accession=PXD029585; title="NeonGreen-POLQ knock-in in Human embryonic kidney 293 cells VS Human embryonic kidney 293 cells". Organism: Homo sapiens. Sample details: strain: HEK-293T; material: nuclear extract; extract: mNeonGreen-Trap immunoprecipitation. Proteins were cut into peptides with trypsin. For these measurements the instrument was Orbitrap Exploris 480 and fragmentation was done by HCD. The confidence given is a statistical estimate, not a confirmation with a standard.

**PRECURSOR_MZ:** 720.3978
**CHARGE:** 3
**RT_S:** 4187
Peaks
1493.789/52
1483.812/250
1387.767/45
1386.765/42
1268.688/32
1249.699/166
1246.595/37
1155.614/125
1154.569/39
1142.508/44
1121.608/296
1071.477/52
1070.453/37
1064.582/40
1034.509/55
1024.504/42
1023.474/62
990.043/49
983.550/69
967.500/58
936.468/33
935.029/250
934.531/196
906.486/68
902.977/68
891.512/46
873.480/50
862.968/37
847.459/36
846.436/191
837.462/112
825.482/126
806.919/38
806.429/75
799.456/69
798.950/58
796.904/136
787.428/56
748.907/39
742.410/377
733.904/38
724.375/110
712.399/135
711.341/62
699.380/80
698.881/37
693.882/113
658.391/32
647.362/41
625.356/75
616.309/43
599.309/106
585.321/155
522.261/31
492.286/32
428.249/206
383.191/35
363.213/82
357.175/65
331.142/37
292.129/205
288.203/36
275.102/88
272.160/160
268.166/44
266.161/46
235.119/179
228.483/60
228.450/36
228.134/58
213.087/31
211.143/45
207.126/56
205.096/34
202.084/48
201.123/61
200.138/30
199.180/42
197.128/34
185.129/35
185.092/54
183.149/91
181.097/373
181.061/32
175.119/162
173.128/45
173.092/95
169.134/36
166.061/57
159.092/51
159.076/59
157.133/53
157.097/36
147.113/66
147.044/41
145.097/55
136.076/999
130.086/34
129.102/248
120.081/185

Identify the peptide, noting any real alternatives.
YQSALLPHKGNILSYWIR
Chance of being right: 99%
Lower-ranked matches: none found

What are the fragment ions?
ion	m/z
immonium Y	136.076
y(12)++	742.410
y(9)	1121.608
y(16)++ isotope	935.029
y(12)	1483.812
int. NILS	428.249
b(2)	292.129
y(16)++	934.531
y(10)	1249.699
y(1)	175.119
int. SAL	272.160
y(11)++	693.882
y(6)	837.462
y(5)	724.375
b(2)-NH3	275.102
int. PHK	363.213
y(10)++	625.356
y(13)++ isotope	799.456
y(13)++	798.950
immonium W	159.092
y(17)-NH3++	990.043
y(11) isotope	1387.767
y(11)	1386.765
int. PHKGNI	647.362
y(8)	1064.582
y(12)-NH3++	733.904
y(2)	288.203

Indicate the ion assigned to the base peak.
m/z 136.076 is identified as immonium Y, representing the immonium ion of tyrosine.

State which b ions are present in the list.
b2.